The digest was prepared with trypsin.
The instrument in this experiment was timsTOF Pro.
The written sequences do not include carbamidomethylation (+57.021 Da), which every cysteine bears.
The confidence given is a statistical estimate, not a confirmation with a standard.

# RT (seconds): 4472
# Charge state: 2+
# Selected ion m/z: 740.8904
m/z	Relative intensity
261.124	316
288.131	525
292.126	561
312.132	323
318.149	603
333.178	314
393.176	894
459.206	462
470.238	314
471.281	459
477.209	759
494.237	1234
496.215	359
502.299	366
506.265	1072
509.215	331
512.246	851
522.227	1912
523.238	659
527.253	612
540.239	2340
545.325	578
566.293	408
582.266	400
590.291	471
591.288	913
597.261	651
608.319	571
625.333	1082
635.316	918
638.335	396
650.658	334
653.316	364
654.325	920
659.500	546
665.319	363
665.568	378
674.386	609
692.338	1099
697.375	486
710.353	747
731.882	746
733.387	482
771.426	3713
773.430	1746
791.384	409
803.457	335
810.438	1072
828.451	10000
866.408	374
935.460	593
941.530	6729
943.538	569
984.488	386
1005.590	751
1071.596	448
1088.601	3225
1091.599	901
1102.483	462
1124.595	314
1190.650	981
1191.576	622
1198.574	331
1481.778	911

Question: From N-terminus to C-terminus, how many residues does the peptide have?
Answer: 14 amino acid residues.

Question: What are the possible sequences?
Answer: SGFTFIGPTADVIR (0.99)

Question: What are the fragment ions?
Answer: {"b3": 292.13, "b4": 393.18, "y9++": 471.28, "y4": 502.30, "a5": 512.25, "b5-H2O": 522.23, "b5": 540.24, "a6": 625.33, "b6-H2O": 635.32, "b6": 653.32, "y6": 674.39, "b7-H2O": 692.34, "y13++": 697.38, "b7": 710.35, "precursor-H2O++": 731.88, "y7": 771.43, "y8-H2O": 810.44, "y8": 828.45, "y9": 941.53, "y10-NH3": 1071.60, "y10": 1088.60}

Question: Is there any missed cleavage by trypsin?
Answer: There are none.

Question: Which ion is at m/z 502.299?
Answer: The ion observed at m/z 502.299 is y4. It represents the last 4 residues (DVIR), charge 1+.

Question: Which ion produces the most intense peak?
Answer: That peak, m/z 828.451, is y8: the last 8 residues (GPTADVIR), charge 1+.